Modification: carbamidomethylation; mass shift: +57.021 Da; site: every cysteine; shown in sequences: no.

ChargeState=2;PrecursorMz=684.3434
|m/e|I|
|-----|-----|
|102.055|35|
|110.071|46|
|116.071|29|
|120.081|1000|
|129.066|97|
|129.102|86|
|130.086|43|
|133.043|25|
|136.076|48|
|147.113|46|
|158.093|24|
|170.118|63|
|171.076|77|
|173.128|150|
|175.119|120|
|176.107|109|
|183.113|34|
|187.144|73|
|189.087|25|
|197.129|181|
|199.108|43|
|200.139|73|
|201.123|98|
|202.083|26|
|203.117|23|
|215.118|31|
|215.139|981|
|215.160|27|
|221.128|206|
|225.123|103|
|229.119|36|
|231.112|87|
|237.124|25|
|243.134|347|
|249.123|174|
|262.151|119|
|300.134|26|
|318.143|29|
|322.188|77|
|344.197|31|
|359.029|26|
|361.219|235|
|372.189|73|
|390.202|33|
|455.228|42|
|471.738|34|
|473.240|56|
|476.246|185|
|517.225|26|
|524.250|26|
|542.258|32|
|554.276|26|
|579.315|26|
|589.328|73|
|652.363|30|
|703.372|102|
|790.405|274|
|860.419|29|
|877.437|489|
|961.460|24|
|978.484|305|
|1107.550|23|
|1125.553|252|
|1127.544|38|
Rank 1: EIFTSSNIDVSR (99%)
PTMs: none; Chemical formula: C58H94N16O22; Calculated mass: 1366.6729 Da; Matched intensity: 77%; Precursor neutral mass: 1366.672 Da; Order not fixed by the main ion series: E1-I2
Marked peaks: 120.081 immonium F, 215.139 a2, 877.437 y8, 243.134 b2, 978.484 y9, 790.405 y7, 1125.553 y10, 361.219 y3, 221.128 int. FT-CO, 476.246 y4, 249.123 int. FT, 175.119 y1, 262.151 y2, 225.123 b2-H2O, 703.372 y6, 201.123 int. ID-CO, 231.112 int. FT-H2O, 171.076 int. TS-H2O, 589.328 y5, 372.189 b3-H2O, 473.240 b4-H2O, 229.119 int. ID, 102.055 a1, 390.202 b3, 344.197 y3-NH3, 554.276 y10-H2O++, 202.083 int. SN, 189.087 int. TS, 961.460 y9-NH3, 158.093 y1-NH3, 1107.550 y10-H2O

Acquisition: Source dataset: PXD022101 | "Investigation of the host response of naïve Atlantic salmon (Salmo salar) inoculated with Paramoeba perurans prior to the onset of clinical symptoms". The sample analysed here came from Salmo salar. Conditions of this sample: material: blood serum. Digested with trypsin. Which instrument and fragmentation? Q Exactive and HCD.